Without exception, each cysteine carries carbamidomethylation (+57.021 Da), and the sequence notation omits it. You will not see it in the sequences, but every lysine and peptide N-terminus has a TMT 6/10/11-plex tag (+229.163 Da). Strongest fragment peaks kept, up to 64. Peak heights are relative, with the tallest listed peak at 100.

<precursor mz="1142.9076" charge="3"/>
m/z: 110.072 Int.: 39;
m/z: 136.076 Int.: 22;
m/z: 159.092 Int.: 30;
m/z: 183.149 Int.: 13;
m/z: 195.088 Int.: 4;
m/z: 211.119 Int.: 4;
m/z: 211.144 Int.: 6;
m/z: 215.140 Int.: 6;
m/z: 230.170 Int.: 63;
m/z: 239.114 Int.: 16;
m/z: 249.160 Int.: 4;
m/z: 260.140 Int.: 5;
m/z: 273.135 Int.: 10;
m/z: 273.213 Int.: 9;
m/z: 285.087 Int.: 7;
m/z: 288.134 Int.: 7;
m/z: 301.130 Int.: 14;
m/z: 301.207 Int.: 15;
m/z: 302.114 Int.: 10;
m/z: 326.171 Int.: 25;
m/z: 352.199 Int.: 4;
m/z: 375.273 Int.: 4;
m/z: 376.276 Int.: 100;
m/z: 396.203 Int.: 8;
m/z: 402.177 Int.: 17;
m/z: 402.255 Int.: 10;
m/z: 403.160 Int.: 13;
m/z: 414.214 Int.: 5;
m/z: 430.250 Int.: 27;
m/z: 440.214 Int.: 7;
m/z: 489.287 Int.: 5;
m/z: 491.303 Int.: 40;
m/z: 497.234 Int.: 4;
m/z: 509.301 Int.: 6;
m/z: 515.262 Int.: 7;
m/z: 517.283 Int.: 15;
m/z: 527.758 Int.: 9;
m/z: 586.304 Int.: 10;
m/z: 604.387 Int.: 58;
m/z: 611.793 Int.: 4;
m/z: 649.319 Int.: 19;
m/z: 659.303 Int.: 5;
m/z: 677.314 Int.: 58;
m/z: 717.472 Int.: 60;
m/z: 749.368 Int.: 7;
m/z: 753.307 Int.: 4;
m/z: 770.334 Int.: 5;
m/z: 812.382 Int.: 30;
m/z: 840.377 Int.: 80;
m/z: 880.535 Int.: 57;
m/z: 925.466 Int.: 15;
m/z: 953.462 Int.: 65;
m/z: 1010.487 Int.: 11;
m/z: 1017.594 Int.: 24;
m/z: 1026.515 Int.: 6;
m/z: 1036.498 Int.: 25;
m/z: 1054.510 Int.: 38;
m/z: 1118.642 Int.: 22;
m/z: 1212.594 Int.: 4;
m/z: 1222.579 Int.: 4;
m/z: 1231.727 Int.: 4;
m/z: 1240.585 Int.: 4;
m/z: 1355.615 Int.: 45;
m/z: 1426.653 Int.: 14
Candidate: AESCYLTWDAPLDNGGSEITHYIIDK
Confidence: 99%
Modifications: only the fixed ones; Precursor mass error: +4.5 ppm; Explained intensity: 94%; Bonds covered: 18 of 25; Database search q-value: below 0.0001; Source protein: Titin (Ttn, A2ASS6); Location: 17300-17325; Organism: Mus musculus; Stretches of unproven order: P11-E18
Ion assignments:
110.072	immonium H
136.076	immonium Y
159.092	immonium W
183.149	int(PL-CO)
211.119	int(TH-CO)
211.144	int(PL)
215.140	int(LT)
230.170	tag ion
239.114	int(TH)
260.140	int(TW-CO)
273.135	int(HY-CO)
273.213	a1
288.134	int(TW)
301.130	int(HY)
301.207	b1
302.114	int(WD)
326.171	int(PLD)
352.199	int(ITH)
376.276	y1
402.177	int(THY)
402.255	a2
403.160	int(TWD)
414.214	int(HYI)
430.250	b2
440.214	int(PLDN)
489.287	a3
491.303	y2
497.234	int(PLDNG)
509.301	y6²⁺
515.262	int(ITHY)
517.283	b3
604.387	y3
649.319	a4
659.303	b4-H2O
677.314	b4
717.472	y4
812.382	a5
840.377	b5
880.535	y5
925.466	a6
953.462	b6
1017.594	y6
1026.515	a7
1036.498	b7-H2O
1054.510	b7
1118.642	y7
1212.594	a8
1222.579	b8-H2O
1231.727	y8
1240.585	b8
1355.615	b9
1426.653	b10

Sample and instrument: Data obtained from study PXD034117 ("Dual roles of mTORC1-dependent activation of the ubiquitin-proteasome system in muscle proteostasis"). Sample species: Mus musculus. The proteins had been digested by trypsin. Note that the instrument was Q Exactive HF.